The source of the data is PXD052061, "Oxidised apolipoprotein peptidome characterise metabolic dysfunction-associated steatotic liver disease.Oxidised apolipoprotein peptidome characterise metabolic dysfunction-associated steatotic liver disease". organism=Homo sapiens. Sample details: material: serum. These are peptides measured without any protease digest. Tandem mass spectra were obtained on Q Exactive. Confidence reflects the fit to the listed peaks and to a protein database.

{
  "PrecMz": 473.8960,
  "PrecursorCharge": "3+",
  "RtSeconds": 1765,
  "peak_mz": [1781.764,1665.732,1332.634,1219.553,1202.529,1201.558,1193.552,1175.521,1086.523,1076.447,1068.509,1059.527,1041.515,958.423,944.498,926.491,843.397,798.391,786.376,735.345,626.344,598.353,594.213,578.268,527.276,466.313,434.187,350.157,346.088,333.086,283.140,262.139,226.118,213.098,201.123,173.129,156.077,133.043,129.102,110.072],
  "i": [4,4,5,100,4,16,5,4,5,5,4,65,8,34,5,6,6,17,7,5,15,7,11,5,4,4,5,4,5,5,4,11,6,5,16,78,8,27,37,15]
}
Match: SLC[Carbamidomethyl]PRLVC[Carbamidomethyl]GDKD 0.99
Modifications: carbamidomethylation on C3 and carbamidomethylation on C8 | Mass error: +1.1 ppm | Share of listed intensity explained: 62% | Bonds covered: 6 of 11 | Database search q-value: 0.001 | From protein: Apolipoprotein C-IV (APOC4, P55056) | Species: Homo sapiens | Measured neutral mass: 1418.666 Da
Peaks accounted for: 133.043 = imm. C(cam) | 173.129 = a2 | 201.123 = b2 | 262.139 = y2 | 333.086 = C[Carbamidomethyl]GD internal | 434.187 = y4 | 466.313 = PRLV internal | 527.276 = LC[Carbamidomethyl]PR internal | 594.213 = y5 | 626.344 = PRLVC[Carbamidomethyl] internal | 1041.515 = y9-H2O | 1059.527 = y9 | 1202.529 = y10-NH3 | 1219.553 = y10 | 1332.634 = y11
Likely co-fragmented peptide: LDDDLEHQGGHVLDHGH (4+, m/z 474.22): 156.077 = y1 | 213.098 = y2 | 350.157 = y3 | 578.268 = y5 | 1193.552 = y11 | 1665.732 = y15